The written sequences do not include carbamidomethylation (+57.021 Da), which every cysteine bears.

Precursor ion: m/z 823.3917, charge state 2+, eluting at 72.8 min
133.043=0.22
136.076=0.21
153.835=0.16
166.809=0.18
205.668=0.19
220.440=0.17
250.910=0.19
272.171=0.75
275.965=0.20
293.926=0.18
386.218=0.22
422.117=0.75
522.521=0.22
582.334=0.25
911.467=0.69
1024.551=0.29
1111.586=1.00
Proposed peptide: CTCISISNQPVNPR
Match confidence: 99%
Elemental formula: C66H112N22O23S2; Theoretical neutral mass: 1644.7712 Da; Precursor error: -1.4 ppm; Explained intensity: 71%; Backbone bonds with an ion: 7 of 13; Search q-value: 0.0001; Order taken from the database: C1-C3, S7-Q9, P10-V11, P13-R14
Matched peaks:
mz,ion
133.04,a1
272.17,y2
386.22,y3
422.12,b3
582.33,y5
911.47,y8
1024.55,y9
1111.59,y10

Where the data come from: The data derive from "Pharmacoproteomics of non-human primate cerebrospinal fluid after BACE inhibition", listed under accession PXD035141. Material from Macaca mulatta was analysed. Experimental condition: material: cerebrospinal fluid. Peptides were produced with trypsin as the protease. Instrument = Q Exactive; fragmentation = HCD.